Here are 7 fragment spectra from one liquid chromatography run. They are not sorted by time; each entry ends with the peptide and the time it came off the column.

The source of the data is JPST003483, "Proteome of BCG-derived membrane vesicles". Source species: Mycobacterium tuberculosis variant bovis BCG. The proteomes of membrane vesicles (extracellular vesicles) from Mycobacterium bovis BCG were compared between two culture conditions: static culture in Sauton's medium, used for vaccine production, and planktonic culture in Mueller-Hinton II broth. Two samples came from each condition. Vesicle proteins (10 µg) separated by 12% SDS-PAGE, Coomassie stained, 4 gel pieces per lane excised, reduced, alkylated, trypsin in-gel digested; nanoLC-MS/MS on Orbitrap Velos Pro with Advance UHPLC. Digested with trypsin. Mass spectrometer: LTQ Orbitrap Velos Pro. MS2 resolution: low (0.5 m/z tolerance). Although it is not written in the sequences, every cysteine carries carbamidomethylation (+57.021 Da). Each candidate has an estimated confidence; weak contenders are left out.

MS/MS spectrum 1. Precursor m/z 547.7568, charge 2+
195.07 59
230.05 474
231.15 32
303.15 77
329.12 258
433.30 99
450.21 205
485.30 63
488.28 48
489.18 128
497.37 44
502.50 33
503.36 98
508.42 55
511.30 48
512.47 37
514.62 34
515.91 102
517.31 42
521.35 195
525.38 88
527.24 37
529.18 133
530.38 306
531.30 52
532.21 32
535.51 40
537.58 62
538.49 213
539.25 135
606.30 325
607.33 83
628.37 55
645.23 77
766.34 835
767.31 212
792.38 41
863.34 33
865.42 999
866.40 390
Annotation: y3 = 303.15, y4 = 450.21, y6 = 606.30, y7 = 766.34, y8 = 865.42, y8²⁺ = 433.30, y9²⁺ = 497.37, b2 = 230.05, b3 = 329.12, b4 = 489.18, b6 = 645.23, b7 = 792.38, b8 = 863.34, b5-NH3 = 529.18, b6-NH3 = 628.37, precursor-H2O²⁺ = 538.49, y6 M+1 = 607.33, y7 M+1 = 767.31, y8 M+1 = 866.40
Sequence: TQVCGVM[Oxidation]AGR
Assignment confidence: 0.99
Recorded at 19.3 min

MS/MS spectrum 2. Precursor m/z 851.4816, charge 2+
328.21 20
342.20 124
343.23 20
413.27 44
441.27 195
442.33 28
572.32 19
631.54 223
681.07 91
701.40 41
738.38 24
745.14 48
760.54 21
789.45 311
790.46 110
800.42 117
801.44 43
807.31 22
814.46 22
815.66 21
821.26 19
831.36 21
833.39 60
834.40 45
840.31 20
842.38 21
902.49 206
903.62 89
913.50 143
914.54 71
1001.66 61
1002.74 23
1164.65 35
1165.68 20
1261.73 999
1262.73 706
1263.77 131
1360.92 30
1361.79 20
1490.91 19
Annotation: y7 = 789.45, y8 = 902.49, y9 = 1001.66, y10 = 1164.65, y11 = 1261.73, y11²⁺ = 631.54, y12 = 1360.92, y12²⁺ = 681.07, b3 = 342.20, b4 = 441.27, b6 = 701.40, b7 = 800.42, b8 = 913.50, a4 = 413.27, precursor-H2O²⁺ = 842.38, b4 M+1 = 442.33, y7 M+1 = 790.46, b7 M+1 = 801.44, y8 M+1 = 903.62, b8 M+1 = 914.54, y9 M+1 = 1002.74, y10 M+1 = 1165.68, y11 M+1 = 1262.73, y12 M+1 = 1361.79
Sequence: VIEVPYVLPFLAEGR
Assignment confidence: 0.99
Recorded at 42.3 min

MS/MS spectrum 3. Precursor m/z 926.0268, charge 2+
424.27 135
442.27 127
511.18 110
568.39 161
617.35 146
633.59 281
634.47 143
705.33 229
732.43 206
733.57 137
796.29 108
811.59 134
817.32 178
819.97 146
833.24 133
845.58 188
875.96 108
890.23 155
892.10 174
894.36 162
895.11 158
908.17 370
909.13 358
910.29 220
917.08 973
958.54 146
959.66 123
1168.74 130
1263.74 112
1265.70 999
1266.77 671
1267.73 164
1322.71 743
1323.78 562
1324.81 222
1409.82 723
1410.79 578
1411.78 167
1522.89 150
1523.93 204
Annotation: y5 = 617.35, y6 = 732.43, y7 = 845.58, y8 = 958.54, y10 = 1168.74, y11 = 1265.70, y11²⁺ = 633.59, y12 = 1322.71, y13 = 1409.82, y13²⁺ = 705.33, y14 = 1522.89, y15²⁺ = 811.59, b4 = 442.27, b4-H2O = 424.27, b5-H2O = 511.18, b6-H2O = 568.39, precursor-H2O²⁺ = 917.08, y11 M+1 = 1266.77, y12 M+1 = 1323.78, y13 M+1 = 1410.79
Sequence: QTVISGPPLLIDELIDK
Assignment confidence: 0.99
Recorded at 42.2 min

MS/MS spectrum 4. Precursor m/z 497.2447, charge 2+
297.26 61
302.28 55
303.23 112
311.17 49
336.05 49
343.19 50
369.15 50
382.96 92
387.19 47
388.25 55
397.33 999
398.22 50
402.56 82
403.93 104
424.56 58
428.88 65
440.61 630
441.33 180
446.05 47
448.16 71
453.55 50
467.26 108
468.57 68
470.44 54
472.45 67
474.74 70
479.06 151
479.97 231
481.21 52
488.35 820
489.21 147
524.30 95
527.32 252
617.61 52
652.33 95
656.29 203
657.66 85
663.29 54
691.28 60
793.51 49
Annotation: y2 = 303.23, y4 = 527.32, y5 = 656.29, y6 = 793.51, y6²⁺ = 397.33, y7²⁺ = 440.61, b4 = 467.26, b6 = 691.28, precursor-H2O²⁺ = 488.35
Sequence: ISHESHQR
Assignment confidence: 0.98
Recorded at 12.4 min

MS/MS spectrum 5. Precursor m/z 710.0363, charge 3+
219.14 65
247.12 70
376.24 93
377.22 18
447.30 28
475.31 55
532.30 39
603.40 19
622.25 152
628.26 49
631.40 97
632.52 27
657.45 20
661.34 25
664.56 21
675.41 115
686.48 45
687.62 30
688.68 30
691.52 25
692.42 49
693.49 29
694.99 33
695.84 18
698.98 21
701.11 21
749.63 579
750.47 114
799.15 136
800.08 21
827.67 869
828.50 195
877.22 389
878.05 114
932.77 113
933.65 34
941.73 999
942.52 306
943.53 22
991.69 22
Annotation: y6 = 686.48, y12²⁺ = 701.11, y13²⁺ = 749.63, y14²⁺ = 799.15, y15²⁺ = 827.67, y16²⁺ = 877.22, y17²⁺ = 941.73, b2 = 247.12, b3 = 376.24, b4 = 475.31, b5 = 532.30, b6 = 631.40, b12²⁺ = 664.56, a2 = 219.14, a4 = 447.30, y17-H2O²⁺ or b17-NH3²⁺ = 932.77, b3 M+1 = 377.22, b6 M+1 = 632.52
Sequence: FVEVGVPGYHIEDQRPGTK
Assignment confidence: 0.99
Recorded at 27.9 min

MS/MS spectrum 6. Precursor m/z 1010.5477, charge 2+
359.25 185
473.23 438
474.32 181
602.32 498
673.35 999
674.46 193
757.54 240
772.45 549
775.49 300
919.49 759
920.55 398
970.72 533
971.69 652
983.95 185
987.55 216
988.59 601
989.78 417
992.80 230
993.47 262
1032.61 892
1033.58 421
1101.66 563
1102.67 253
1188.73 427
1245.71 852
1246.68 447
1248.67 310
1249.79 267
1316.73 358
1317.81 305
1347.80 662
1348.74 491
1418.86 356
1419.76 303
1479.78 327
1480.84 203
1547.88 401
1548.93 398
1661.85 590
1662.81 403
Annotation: y3 = 359.25, y4 = 473.23, y5 = 602.32, y6 = 673.35, y7 = 772.45, y8 = 919.49, y9 = 1032.61, y11 = 1188.73, y12 = 1245.71, y13 = 1316.73, y14 = 1479.78, b8 = 775.49, b11 = 988.59, b12 = 1101.66, b13 = 1248.67, b14 = 1347.80, b15 = 1418.86, b16 = 1547.88, b17 = 1661.85, b8-H2O = 757.54, y4 M+1 = 474.32, y6 M+1 = 674.46, y8 M+1 = 920.55, b11 M+1 = 989.78, y9 M+1 = 1033.58, b12 M+1 = 1102.67, y12 M+1 = 1246.68, b13 M+1 = 1249.79, y13 M+1 = 1317.81, b14 M+1 = 1348.74, b15 M+1 = 1419.76, y14 M+1 = 1480.84, b16 M+1 = 1548.93, b17 M+1 = 1662.81
Sequence: SVVALAYAGGVLFVAENPSR
Assignment confidence: 0.99
Recorded at 39.1 min

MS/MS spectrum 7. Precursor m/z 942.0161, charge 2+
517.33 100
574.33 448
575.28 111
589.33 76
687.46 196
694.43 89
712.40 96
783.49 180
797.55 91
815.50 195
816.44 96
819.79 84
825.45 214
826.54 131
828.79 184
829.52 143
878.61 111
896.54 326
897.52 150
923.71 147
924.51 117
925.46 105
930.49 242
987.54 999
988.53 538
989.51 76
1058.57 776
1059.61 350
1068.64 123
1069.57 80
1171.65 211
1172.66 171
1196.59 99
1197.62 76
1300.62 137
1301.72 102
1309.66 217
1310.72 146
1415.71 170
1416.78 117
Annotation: y5 = 517.33, y6 = 574.33, y7 = 687.46, y8 = 815.50, y9 = 930.49, y10 = 987.54, y11 = 1058.57, y12 = 1171.65, y13 = 1300.62, y14 = 1415.71, b7 = 712.40, b8 = 825.45, b9 = 896.54, b11 = 1068.64, b12 = 1196.59, b13 = 1309.66, b7-H2O = 694.43, a8 or y8-H2O = 797.55, y6 M+1 = 575.28, y8 M+1 = 816.44, b8 M+1 = 826.54, b9 M+1 = 897.52, y10 M+1 = 988.53, y11 M+1 = 1059.61, b11 M+1 = 1069.57, y12 M+1 = 1172.66, b12 M+1 = 1197.62, y13 M+1 = 1301.72, b13 M+1 = 1310.72, y14 M+1 = 1416.78
Sequence: LLAGLDELAGDQLGGSVVR
Assignment confidence: 0.99
Recorded at 36.5 min